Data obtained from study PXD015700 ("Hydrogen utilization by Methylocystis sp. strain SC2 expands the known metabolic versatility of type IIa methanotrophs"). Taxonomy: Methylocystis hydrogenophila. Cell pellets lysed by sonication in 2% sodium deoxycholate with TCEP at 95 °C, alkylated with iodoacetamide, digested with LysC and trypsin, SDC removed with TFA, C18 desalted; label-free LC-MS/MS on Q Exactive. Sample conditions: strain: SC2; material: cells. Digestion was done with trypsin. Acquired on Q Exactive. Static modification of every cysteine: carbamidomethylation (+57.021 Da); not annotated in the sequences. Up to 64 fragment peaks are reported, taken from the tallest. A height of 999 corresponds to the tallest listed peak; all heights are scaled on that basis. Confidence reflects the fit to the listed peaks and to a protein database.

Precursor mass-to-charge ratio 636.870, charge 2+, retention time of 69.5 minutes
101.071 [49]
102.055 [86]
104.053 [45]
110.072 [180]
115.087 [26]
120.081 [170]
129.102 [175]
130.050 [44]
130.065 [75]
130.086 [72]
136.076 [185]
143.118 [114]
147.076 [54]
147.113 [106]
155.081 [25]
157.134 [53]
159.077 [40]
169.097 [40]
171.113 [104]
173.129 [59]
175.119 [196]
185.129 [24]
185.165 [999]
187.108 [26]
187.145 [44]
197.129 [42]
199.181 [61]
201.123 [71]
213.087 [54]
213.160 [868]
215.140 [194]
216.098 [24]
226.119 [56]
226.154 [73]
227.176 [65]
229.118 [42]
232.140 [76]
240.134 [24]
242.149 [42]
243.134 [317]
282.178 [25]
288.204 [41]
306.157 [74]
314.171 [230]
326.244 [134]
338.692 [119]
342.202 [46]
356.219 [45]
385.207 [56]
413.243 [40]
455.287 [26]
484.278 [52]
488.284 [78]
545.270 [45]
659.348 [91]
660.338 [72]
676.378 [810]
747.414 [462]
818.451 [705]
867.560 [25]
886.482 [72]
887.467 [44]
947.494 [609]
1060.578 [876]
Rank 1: VILEAAPQYLR
Posterior probability: 99%
Close rivals: none
Mods: none
Chemical formula: C59H97N15O16
Theoretical neutral mass: 1271.7238 Da
From protein: Acriflavine resistance protein B (LMG27198_06410, A0A9W6GRF5)
Residues: 749-759
Marked peaks: 175.119 [y1], 288.204 [y2], 676.378 [y5], 338.692 [y5++], 747.414 [y6], 818.451 [y7], 947.494 [y8], 1060.578 [y9], 213.160 [b2], 326.244 [b3], 455.287 [b4], 659.348 [y5-NH3], 185.165 [a2], 169.097 [internal AP], 199.181 [internal IL-CO], 215.140 [internal LE-CO], 226.119 [internal PQ], 227.176 [internal IL], 240.134 [internal AAP], 243.134 [internal LE], 314.171 [internal LEA], 356.219 [internal ILE], 385.207 [internal LEAA], 101.071 [imm(Q)], 102.055 [imm(E)], 136.076 [imm(Y)]